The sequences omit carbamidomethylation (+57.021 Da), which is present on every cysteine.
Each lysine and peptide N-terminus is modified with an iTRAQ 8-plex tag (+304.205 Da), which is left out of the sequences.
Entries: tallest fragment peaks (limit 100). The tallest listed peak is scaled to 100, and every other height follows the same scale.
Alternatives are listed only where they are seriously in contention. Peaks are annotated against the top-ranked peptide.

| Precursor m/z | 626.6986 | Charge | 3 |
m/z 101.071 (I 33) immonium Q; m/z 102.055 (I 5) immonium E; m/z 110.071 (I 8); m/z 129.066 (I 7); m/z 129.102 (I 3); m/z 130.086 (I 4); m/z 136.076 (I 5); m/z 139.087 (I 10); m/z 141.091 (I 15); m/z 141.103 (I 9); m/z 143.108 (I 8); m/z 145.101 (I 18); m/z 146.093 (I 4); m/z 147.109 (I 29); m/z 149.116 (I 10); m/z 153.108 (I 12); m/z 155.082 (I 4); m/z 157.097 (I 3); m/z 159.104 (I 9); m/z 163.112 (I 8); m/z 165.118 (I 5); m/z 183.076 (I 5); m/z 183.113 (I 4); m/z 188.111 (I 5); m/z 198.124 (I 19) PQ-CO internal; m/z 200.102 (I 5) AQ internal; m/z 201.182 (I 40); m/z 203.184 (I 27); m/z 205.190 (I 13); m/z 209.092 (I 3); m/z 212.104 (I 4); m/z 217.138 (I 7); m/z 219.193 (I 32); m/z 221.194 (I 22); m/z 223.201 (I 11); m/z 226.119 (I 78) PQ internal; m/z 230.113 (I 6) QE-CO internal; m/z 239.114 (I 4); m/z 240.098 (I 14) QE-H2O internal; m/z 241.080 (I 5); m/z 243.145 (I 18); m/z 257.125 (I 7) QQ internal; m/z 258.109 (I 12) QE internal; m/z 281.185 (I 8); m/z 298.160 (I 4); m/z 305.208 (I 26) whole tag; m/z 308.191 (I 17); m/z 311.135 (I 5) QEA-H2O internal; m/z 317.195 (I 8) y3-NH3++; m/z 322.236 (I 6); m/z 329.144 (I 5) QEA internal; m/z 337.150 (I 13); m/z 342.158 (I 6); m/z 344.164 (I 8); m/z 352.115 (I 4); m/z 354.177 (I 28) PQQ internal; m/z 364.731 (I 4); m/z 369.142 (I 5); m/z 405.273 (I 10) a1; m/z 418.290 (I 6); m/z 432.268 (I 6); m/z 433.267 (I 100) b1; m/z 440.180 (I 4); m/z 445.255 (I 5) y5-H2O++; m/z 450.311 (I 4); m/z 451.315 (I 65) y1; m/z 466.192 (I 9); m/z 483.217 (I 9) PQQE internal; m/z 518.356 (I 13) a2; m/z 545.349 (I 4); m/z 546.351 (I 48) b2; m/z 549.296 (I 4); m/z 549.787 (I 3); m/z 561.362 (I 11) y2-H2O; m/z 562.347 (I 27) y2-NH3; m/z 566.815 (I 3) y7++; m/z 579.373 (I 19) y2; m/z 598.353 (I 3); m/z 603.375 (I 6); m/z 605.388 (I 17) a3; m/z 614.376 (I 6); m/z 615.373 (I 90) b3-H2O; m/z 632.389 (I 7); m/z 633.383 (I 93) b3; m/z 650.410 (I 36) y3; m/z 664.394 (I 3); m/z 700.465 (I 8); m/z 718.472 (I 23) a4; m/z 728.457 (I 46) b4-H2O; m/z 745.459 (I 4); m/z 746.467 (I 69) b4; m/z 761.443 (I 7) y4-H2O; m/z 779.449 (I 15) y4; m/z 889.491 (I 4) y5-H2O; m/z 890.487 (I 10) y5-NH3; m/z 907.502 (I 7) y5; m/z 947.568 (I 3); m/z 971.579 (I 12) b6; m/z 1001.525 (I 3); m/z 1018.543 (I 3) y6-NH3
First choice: QLSLPQQEAQK - near certain, 99%
Modifications: only the fixed ones | Formula: C68[13C]14H140N22[15N]2O25 | Calculated monoisotopic mass: 1877.0832 Da | Mass error: -4.9 ppm | Intensity explained: 65% | Cleavages seen: 9 of 10 | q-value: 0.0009 | Order taken from the database: P5-Q6

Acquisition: The sample was taken from Capra hircus. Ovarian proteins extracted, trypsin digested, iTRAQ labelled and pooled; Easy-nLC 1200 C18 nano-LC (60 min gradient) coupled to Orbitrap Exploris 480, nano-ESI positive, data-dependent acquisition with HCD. Recorded for this sample: strain: Anhui white goat; material: ovary; itraq mix: prepubertal and pubertal ovaries. Enzyme used for proteolysis: trypsin.